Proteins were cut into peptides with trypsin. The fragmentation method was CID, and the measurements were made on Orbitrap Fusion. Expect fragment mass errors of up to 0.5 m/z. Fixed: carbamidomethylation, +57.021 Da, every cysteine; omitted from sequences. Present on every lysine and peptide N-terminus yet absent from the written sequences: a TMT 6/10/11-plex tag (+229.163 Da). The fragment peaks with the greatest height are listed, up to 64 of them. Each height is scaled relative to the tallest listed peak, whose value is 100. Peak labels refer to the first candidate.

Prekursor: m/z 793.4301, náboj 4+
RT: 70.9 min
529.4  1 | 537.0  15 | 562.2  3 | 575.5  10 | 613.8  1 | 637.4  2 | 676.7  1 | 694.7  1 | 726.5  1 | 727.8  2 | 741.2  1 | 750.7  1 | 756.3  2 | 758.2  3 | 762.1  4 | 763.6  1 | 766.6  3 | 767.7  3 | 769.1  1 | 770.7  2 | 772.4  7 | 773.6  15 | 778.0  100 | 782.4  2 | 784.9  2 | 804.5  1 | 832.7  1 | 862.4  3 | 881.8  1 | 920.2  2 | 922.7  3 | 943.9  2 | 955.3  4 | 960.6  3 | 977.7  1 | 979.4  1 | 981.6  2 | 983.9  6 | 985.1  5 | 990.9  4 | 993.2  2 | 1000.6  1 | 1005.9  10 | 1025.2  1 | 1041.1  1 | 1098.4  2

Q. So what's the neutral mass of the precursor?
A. Mass (neutral) 3169.691 Da, computed as (m/z − 1.00728) × 4.

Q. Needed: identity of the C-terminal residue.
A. Lysine (K).

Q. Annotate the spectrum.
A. b12-H2O 2+ (773.6), y11 2+ (990.9), y10 2+ (955.3), b12 2+ (782.4), y11-H2O 2+ (981.6)

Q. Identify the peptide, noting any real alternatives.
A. LGEM[+15.9949]WNNTAADDKQPYEKK (0.99)

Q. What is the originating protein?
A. High mobility group protein B1 (HMGB1, P09429), residues 129 to 147.

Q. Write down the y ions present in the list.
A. y10 and y11.

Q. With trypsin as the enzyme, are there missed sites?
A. Yes: after K13 and K18 (2 in all).